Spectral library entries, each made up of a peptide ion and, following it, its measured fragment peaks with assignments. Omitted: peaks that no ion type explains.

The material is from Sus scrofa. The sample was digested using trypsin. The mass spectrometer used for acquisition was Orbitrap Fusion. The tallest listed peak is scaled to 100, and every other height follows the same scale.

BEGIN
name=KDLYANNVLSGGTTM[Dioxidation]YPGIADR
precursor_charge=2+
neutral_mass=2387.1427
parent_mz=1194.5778
# m/z (Th)	norm. int.	assignment
175.118	24	y1+
226.119	7	b2-H2O+
290.144	11	y2+
357.215	9	b3+
361.183	24	y3+
520.278	10	b4+
591.314	15	b5+
628.342	61	y6+
688.329	11	b6-NH3+
705.364	9	b6+
791.411	27	y7+
819.406	10	b7+
890.471	12	a8+
900.458	9	b8-H2O+
901.441	19	b8-NH3+
918.469	42	b8+
954.451	13	y8+
1014.532	9	b9-NH3+
1031.548	41	b9+
1055.466	12	y9+
1118.579	16	b10+
1156.538	14	y10+
1185.580	17	prec-H2O++
1186.070	53	prec-NH3++
1213.550	20	y11+
1215.576	10	b12-NH3+
1270.574	61	y12+
1357.604	100	y13+
1470.686	96	y14+
1569.777	18	y15+
1597.736	11	b15+
1683.781	19	y16+
1760.816	22	b16+
1797.850	17	y17+
1868.878	23	y18+
END
Posterior probability: 0.90

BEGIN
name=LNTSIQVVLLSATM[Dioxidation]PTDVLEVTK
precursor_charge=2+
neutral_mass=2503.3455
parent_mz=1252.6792
# m/z (Th)	norm. int.	assignment
215.141	6	int(LE-CO)
228.138	8	b2+
243.135	7	int(LE)
248.163	9	y2+
329.186	8	b3+
347.232	8	y3+
398.207	12	b4-H2O+
476.275	11	y4+
511.295	7	b5-H2O+
529.304	6	b5+
589.367	12	y5+
639.354	9	b6-H2O+
655.343	7	int(PTDVLE)
657.361	9	b6+
688.439	13	y6+
738.428	12	b7-H2O+
739.411	14	b7-NH3+
756.430	17	b7+
803.459	7	y7+
837.496	14	b8-H2O+
838.482	25	b8-NH3+
855.502	14	b8+
950.574	10	b9-H2O+
951.566	18	b9-NH3+
968.587	12	b9+
1001.565	47	y9+
1081.691	8	b10+
1164.598	23	y10+
1265.647	43	y11+
1336.680	42	y12+
1405.704	12	y13-H2O+
1423.718	100	y13+
1536.802	48	y14+
1649.892	42	y15+
1748.959	35	y16+
1848.033	8	y17+
1976.089	7	y18+
END
Posterior probability: 0.90